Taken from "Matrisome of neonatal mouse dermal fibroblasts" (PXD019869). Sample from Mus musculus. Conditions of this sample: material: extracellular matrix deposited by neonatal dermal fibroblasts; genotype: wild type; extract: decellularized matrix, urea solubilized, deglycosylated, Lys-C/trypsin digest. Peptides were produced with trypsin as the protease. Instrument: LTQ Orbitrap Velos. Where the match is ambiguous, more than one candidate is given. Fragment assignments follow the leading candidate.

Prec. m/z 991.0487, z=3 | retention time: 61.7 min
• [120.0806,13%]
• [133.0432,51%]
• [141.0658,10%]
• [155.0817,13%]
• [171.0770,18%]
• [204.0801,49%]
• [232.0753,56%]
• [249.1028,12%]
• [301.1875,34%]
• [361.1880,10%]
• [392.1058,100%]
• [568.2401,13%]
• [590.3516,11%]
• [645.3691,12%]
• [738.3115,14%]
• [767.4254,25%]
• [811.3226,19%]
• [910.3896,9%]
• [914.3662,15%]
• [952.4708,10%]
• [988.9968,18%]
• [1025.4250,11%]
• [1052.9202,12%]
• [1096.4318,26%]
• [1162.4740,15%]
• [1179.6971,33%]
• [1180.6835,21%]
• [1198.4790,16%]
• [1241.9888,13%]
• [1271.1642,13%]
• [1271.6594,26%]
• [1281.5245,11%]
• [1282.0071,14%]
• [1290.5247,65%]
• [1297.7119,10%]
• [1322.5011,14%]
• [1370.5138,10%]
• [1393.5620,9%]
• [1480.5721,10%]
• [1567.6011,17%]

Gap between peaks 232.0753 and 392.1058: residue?
Spacing 160.0305 -> cysteine (C) with carbamidomethylation, residue mass 160.0306.

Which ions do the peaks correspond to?
- imm. F, 120.0806
- a1, 133.0432
- a2, 204.0801
- b2, 232.0753
- b3, 392.1058
- y5, 568.2401
- y7, 811.3226
- y8, 910.3896
- y9, 1025.4250
- y18++, 1052.9202
- y19++, 1096.4318
- y10, 1162.4740
- y21++, 1198.4790
- y22++, 1241.9888
- y23-H2O++, 1281.5245
- y23-NH3++, 1282.0071
- y23++, 1290.5247
- y11, 1322.5011
- y24++, 1370.5138
- y12, 1393.5620
- y13, 1480.5721
- y14, 1567.6011

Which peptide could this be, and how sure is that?
C[+57.0215]AC[+57.0215]PSGFSFDQFSSAC[+57.0215]HDVNEC[+57.0215]SSSK - very strong

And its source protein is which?
Fibrillin-2 (Fbn2, Q61555), residues 2671 to 2696.